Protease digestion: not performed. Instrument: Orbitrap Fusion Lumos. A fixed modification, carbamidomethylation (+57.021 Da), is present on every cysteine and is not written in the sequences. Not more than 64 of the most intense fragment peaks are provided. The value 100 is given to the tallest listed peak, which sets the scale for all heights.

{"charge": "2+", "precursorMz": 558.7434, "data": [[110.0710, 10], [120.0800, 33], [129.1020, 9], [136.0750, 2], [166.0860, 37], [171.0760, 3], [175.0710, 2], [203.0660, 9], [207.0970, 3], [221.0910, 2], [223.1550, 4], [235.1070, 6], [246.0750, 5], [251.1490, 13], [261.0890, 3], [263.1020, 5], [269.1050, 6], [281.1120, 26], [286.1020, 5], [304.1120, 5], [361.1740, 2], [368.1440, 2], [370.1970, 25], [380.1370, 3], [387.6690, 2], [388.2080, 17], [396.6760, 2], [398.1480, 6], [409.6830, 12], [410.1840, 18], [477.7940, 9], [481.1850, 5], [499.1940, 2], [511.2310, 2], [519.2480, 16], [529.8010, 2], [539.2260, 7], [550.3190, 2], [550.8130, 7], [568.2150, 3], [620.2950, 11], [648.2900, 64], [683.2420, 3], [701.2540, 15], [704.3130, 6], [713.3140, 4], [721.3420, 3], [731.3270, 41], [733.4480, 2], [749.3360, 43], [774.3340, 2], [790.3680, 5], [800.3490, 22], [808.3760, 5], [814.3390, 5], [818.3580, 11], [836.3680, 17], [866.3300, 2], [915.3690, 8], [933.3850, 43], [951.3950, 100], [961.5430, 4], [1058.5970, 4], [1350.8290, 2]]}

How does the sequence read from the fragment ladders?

With m/z 558.7434 and charge 2+, the precursor has a neutral mass of 1115.472 Da.

For the y series, read from the C-terminus and start from water plus a proton (19.018):
y1 166.0860: +147.0682 = F
y2 281.1120: +115.0260 = D
y3 368.1440: +87.0320 = S
y? 866.3300: +498.1860 = a gap of unknown composition
What remains between the final y ion and the whole peptide (MH+)? 250.15 = a gap consistent with H + L/I

b ladder from the N-terminus, baseline proton = 1.007:
b2 251.1490: +250.1417 = a gap consistent with H + L/I
b3 388.2080: +137.0590 = H
b4 519.2480: +131.0400 = M
b5 648.2900: +129.0420 = E
b6 749.3360: +101.0460 = T
b7 836.3680: +87.0320 = S
b8 951.3950: +115.0270 = D
From the end of the b ladder to the whole peptide (MH+, less water): 147.07 = F

Partial sequence: (250.1417 Da)HMETSDF.

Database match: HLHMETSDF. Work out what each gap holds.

The gap of 250.1417 is HL, calculated 250.143.
Whole peptide: calculated 1115.471 Da, measured 1115.472.

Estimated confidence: 99%
Assignments:
  166.0860 y1 +F
  281.1120 y2 +D
  368.1440 y3 +S
  866.3300 y7
  251.1490 b2 +HL
  388.2080 b3 +H
  519.2480 b4 +M
  648.2900 b5 +E
  749.3360 b6 +T
  836.3680 b7 +S
  951.3950 b8 +D
  263.1020 y2-H2O
  370.1970 b3-H2O
  731.3270 b6-H2O
  818.3580 b7-H2O
  409.6830 b7-H2O++
  933.3850 b8-H2O
  223.1550 a2
  620.2950 a5
  721.3420 a6
  808.3760 a7
  175.0710 internal SD-CO
  203.0660 internal SD
  261.0890 internal ME
  269.1050 internal HM
  286.1020 internal TSD-H2O
  304.1120 internal TSD
  380.1370 internal HME-H2O
  398.1480 internal HME
  499.1940 internal HMET
  511.2310 internal LHME
  110.0710 H immonium
  120.0800 F immonium